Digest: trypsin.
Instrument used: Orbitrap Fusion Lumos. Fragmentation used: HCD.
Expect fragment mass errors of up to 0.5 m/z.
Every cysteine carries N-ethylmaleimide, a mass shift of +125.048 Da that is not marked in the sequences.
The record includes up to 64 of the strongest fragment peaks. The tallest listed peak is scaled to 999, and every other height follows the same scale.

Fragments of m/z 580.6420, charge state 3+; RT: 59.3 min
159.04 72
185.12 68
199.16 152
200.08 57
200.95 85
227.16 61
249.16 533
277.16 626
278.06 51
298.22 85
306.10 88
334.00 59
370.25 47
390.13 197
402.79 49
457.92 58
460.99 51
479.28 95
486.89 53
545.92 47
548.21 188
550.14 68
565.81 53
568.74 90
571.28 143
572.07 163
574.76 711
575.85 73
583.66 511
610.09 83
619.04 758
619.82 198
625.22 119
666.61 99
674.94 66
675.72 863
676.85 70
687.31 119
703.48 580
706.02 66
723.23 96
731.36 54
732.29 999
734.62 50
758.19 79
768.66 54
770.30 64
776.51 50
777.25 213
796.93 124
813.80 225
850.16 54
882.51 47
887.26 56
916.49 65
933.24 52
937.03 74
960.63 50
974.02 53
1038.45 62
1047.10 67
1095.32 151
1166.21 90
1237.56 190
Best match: IYIIAAGTSYHAGFGAK (prob. 99%)
Modified residues: none | Formula: C82H122N20O22 | Monoisotopic mass: 1738.9043 Da | Mass error: -0.0 ppm | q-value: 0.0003 | Neutral mass: 1738.904 Da | Order taken from the database: T8-Y10, G13-K17
Fragment assignments:
- 200.95: y2-17
- 249.16: a2
- 277.16: b2
- 390.13: b3
- 479.28: y5
- 548.21: y11^2+
- 550.14: y6
- 574.76: parent-18^3+
- 583.66: y12^2+
- 619.04: y13^2+
- 675.72: y14^2+
- 687.31: y7
- 732.29: y15^2+
- 813.80: y16^2+
- 1038.45: y10
- 1095.32: y11
- 1237.56: y13